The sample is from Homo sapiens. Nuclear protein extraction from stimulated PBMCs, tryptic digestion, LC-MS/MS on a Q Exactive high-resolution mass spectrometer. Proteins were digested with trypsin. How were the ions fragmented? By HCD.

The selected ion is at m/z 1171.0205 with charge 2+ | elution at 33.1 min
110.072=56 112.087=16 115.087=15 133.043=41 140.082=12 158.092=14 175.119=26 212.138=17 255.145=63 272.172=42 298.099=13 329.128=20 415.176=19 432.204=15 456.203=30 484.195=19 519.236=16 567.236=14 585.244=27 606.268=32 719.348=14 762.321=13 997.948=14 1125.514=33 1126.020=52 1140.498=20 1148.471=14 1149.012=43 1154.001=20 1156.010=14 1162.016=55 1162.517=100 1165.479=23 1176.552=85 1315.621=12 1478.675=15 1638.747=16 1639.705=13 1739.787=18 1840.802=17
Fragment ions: 1162.517: prec-NH3 2+, 1176.552: y10, 255.145: y2-NH3, 110.072: imm H, 1162.016: prec-H2O 2+, 272.172: y2, 133.043: imm C(cam), 606.268: y5, 456.203: a4, 585.244: b5, 175.119: y1, 1165.479: b9, 329.128: b3-H2O, 415.176: y3-NH3, 484.195: b4, 1739.787: y14-NH3, 1840.802: y15-NH3, 112.087: imm R-NH3, 519.236: y4, 432.204: y3, 1478.675: y12-NH3, 719.348: y6, 567.236: b5-H2O, 997.948: y16 2+, 158.092: y1-NH3, 1148.471: b9-NH3, 298.099: int(C[+57.0215]H), 762.321: b12 2+, 1315.621: y11-NH3
Peptide: VSC[+57.0215]HTTC[+57.0215]YRPTC[+57.0215]VISSC[+57.0215]PR
Reliability: very strong
Explained intensity: 77%
Bonds covered: 11 of 18
Observed mass: 2340.026 Da
Order not fixed by the main ion series: V1-C3, T6-R9, P10-C12